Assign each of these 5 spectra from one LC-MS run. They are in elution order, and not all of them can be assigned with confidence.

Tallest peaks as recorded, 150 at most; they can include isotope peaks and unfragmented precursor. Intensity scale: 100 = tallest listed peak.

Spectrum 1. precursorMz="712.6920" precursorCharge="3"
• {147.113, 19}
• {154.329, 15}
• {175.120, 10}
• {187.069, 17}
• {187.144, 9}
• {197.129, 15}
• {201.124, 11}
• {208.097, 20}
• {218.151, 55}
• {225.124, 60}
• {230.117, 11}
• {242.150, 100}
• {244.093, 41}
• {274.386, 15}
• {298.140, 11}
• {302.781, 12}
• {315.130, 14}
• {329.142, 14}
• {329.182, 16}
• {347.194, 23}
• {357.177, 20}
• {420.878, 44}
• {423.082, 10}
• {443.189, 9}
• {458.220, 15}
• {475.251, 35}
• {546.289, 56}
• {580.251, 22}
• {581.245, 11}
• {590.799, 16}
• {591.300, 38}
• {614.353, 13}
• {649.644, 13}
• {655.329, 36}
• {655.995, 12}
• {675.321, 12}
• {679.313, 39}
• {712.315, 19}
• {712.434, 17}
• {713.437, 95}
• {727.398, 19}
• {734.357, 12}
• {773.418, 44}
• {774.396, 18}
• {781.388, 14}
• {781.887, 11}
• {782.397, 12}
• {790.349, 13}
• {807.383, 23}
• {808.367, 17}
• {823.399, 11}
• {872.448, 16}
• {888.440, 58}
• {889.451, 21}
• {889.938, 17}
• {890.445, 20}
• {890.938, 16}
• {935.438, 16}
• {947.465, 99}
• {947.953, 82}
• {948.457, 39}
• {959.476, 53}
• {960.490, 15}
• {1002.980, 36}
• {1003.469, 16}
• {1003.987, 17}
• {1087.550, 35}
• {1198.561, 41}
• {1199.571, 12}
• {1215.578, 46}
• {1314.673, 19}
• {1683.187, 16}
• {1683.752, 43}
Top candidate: LQDAQQHVQQADNLAQEAK isolated at M+1
Assignment confidence: 99%
PTMs: none | Species: Drosophila melanogaster | Neutral mass: 2135.054 Da (M+1 peak) | Residues whose order the peaks leave open: L1-Q2, A4-H7, N13-L14
Ions assigned: b2 = 242.150, y17(2+) = 947.465, b2-NH3 = 225.124, y8 = 888.440, y5 = 546.289, y2 = 218.151, y9 = 959.476, y11 = 1215.578, y7 = 773.418, y11-NH3 = 1198.561, int QD = 244.093, y18-NH3(2+) = 1002.980, y4 = 475.251, y10 = 1087.550, y3 = 347.194, y8 iso1 = 889.451, b3 = 357.177, y16(2+) iso1 = 890.445, y12 = 1314.673, y1 = 147.113, y16(2+) = 889.938, a3 = 329.182, y4-NH3 = 458.220, int QDA = 315.130, y14-H2O(2+) = 781.388, y11-NH3 iso1 = 1199.571, y14-H2O(2+) iso1 = 781.887, y2-NH3 = 201.124, int QDAQ = 443.189

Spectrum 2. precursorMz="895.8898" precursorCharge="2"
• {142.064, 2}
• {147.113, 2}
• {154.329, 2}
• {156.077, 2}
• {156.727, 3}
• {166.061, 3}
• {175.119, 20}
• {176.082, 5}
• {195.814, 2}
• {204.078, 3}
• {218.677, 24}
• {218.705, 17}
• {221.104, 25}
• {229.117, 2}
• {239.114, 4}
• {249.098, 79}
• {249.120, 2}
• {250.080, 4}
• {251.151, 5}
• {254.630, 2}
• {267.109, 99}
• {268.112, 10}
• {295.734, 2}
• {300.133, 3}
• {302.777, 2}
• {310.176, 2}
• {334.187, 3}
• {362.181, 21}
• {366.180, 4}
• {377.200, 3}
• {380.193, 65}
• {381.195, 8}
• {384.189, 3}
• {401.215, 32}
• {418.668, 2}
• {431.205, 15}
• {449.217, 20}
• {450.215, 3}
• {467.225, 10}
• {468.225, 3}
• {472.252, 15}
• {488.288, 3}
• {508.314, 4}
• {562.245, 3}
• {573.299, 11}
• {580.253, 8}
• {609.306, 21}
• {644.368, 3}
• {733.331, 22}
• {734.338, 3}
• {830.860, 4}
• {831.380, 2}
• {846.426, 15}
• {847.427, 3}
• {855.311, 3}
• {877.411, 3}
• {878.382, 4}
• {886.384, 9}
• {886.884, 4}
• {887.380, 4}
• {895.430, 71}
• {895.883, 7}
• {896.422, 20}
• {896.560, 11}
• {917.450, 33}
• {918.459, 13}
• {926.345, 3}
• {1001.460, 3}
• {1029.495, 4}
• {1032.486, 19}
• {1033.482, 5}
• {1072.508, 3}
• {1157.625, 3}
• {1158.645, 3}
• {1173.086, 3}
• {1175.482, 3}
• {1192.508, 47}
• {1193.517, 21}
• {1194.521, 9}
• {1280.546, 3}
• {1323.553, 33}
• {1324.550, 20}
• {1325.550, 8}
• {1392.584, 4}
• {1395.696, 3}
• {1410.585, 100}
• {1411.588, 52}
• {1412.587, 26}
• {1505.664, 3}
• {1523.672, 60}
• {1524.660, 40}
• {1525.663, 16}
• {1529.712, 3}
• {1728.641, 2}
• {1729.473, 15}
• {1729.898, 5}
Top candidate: EHLSMC[Carbamidomethyl]DALC[Carbamidomethyl]TAPER isolated at M+1
Assignment confidence: 99%
PTMs: carbamidomethylation on C6 and carbamidomethylation on C10 | Species: Drosophila melanogaster | Neutral mass: 1789.765 Da (M+1 peak) | Residues whose order the peaks leave open: A8-L9, P13-E14
Ions assigned: y12 = 1410.585, b2 = 267.109, b2-H2O = 249.098, b3 = 380.193, y13 = 1523.672, y12 iso1 = 1411.588, y10 = 1192.508, y11 = 1323.553, y8 = 917.450, y3 = 401.215, y12 iso2 = 1412.587, y6 = 733.331, b3-H2O = 362.181, y10 iso1 = 1193.517, y1 = 175.119, y11 iso1 = 1324.550, b4-H2O = 449.217, y9 = 1032.486, y4 = 472.252, y8 iso1 = 918.459, y5 = 573.299, b2 iso1 = 268.112, b4 = 467.225, prec-H2O(2+) = 886.384, y10 iso2 = 1194.521, b5-H2O = 580.253, b3 iso1 = 381.195, y11 iso2 = 1325.550, int HL = 251.151, y9 iso1 = 1033.482, prec-H2O(2+) iso2 = 887.380, prec-H2O(2+) iso1 = 886.884, a2 = 239.114, y14(2+) = 830.860, y12-H2O = 1392.584, y13-H2O = 1505.664, b8-H2O = 926.345, b4 iso1 = 468.225, y3-NH3 = 384.189, b7-H2O = 855.311, y6 iso1 = 734.338, y10-NH3 = 1175.482

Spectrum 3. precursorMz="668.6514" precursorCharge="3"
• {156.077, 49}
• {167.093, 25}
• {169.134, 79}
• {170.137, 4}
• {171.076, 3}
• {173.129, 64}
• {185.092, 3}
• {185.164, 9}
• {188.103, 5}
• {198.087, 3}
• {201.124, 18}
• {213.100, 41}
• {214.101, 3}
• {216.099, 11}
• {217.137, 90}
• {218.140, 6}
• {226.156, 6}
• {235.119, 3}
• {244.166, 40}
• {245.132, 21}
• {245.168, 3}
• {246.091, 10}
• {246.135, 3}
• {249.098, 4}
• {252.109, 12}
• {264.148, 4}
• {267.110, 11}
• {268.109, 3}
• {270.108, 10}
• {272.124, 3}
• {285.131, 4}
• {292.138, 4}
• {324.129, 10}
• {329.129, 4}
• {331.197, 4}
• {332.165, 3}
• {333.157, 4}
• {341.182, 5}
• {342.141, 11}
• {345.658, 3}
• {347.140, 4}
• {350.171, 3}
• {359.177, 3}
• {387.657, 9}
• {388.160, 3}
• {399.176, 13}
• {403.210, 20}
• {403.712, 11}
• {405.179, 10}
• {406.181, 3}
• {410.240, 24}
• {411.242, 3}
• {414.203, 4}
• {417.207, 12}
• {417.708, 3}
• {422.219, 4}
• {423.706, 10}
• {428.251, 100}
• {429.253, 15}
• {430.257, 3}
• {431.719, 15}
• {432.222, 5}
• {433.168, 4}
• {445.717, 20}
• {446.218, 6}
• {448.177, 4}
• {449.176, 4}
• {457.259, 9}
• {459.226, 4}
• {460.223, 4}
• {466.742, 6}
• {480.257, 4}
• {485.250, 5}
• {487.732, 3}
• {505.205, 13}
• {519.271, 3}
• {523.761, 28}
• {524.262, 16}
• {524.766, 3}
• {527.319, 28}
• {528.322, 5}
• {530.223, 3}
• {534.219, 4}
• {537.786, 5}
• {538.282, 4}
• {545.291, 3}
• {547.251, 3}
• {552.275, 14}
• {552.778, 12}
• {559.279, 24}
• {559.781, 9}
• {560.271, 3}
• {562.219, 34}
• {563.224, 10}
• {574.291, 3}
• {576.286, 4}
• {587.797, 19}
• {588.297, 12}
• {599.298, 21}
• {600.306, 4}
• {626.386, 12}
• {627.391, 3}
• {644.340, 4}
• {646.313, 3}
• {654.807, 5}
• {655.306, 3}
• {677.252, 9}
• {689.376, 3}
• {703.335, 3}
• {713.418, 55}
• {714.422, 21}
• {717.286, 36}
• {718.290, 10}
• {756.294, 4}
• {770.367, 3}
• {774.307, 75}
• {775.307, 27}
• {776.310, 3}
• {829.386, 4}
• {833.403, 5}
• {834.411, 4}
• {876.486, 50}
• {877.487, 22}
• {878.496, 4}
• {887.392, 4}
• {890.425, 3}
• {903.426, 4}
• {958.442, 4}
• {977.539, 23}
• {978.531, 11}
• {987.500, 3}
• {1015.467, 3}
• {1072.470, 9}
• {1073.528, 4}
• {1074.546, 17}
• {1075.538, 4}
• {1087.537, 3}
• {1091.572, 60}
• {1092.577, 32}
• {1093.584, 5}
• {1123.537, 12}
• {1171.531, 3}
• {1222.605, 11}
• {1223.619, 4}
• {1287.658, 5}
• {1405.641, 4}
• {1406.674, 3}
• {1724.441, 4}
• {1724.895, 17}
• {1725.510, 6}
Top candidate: SLFHNPHVNALPDGYEH[Carbamidomethyl]
Assignment confidence: 50%
Runners-up: SLFHNPHVNALPDGYE[Carbamidomethyl]H, probability 25%
Neutral mass: 2002.932 Da
Ions assigned (best match): y6 = 774.307, a2 = 173.129, y1 = 213.100, y4 = 562.219, b9(2+) = 523.761, y6 iso1 = 775.307, b10(2+) = 559.279, b5 = 599.298, b2 = 201.124, b9(2+) iso1 = 524.262, y3 = 505.205, int FHN = 399.176, b7(2+) = 417.207, y2 = 342.141, y4 iso1 = 563.224, int PDG = 270.108, y2-H2O = 324.129, y5 = 677.252, a4 = 457.259, y6(2+) = 387.657, y9 = 1072.470, b10(2+) iso1 = 559.781, b8(2+) = 466.742, b7 = 833.403, y11(2+) = 654.807, b4 = 485.250, b5 iso1 = 600.306, y8 = 958.442, b7 iso1 = 834.411, y6-H2O = 756.294, y7 = 887.392, y12 = 1405.641, y11(2+) iso1 = 655.306, int PHVNA = 519.271, y6 iso2 = 776.310, b7(2+) iso1 = 417.708, y10 = 1171.531, y12(2+) = 703.335, y6(2+) iso1 = 388.160, b9(2+) iso2 = 524.766, y1 iso1 = 214.101

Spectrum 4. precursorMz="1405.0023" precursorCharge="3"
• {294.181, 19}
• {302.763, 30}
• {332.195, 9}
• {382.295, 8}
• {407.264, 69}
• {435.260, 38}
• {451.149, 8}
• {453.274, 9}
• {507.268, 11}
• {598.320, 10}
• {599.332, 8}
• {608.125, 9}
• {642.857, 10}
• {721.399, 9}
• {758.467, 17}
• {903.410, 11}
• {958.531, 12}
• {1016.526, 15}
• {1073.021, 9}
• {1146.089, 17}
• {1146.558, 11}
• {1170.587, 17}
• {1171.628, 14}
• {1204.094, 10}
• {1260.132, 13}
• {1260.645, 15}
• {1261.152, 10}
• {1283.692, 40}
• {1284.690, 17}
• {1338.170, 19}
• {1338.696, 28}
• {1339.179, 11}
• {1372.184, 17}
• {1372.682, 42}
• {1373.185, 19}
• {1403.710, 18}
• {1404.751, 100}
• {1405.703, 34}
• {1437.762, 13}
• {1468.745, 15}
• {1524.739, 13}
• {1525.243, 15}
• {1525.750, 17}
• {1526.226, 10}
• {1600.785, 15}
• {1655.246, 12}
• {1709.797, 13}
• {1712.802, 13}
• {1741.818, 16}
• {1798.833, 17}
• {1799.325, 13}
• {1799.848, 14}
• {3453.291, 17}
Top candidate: EPIIYDGDLM[Oxidation]DEEGVLDFLTSLEAMDLPDRIEEVNAK isolated at M+2
Assignment confidence: 90%
PTMs: oxidation on M10 | Species: Drosophila melanogaster | Neutral mass: 4211.985 Da (M+2 peak) | Residues whose order the peaks leave open: E1-I4, Y5-D8, L9-M10, D11-E13, G14-V15, L16-D17, F18-E23, A24-D26, L27-D29, R30-V34, N35-K37
Ions assigned: y11 = 1283.692, b4-H2O = 435.260, y24(2+) = 1338.170, y11 iso1 = 1284.690, y20(2+) = 1146.089, y27(2+) iso2 = 1525.750, b16-CH4SO = 1741.818, y27(2+) iso1 = 1525.243, y14 = 1600.785, y22(2+) iso1 = 1260.645, y15-NH3 = 1712.802, y22(2+) = 1260.132, y27(2+) = 1524.739, y8 = 958.531, b8 = 903.410, y22(2+) iso2 = 1261.152, b5-H2O = 598.320, y3 = 332.195, b4 = 453.274, int YDGD = 451.149

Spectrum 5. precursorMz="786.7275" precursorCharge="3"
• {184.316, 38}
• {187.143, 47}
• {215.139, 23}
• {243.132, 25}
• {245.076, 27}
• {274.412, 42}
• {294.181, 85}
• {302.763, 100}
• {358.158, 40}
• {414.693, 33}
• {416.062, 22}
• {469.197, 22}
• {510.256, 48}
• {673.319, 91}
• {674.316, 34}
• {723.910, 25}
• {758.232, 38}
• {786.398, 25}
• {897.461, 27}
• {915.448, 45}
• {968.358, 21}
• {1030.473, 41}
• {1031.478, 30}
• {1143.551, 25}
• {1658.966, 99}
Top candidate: TLDELLETVAELDEIYTDFK isolated at M+1
Assignment confidence: 90%
PTMs: none | Species: Drosophila melanogaster | Neutral mass: 2357.161 Da (M+1 peak) | Residues whose order the peaks leave open: T1-L2, D3-E11, E14-I15, T17-D18, F19-K20
Ions assigned: y5 = 673.319, y2 = 294.181, y4 = 510.256, a2 = 187.143, y7 = 915.448, y8 = 1030.473, int LDE = 358.158, y5 iso1 = 674.316, y8 iso1 = 1031.478, int DE = 245.076, b8-H2O = 897.461, prec(3+) = 786.398, y9 = 1143.551, int EL = 243.132, b2 = 215.139

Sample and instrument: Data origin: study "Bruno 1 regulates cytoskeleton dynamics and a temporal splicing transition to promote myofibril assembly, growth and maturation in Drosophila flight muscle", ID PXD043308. Taxon: Drosophila melanogaster. Sample conditions: material: flight muscle. Enzymatic digestion was performed using trypsin. The fragmentation method was HCD, and the measurements were made on Q Exactive HF.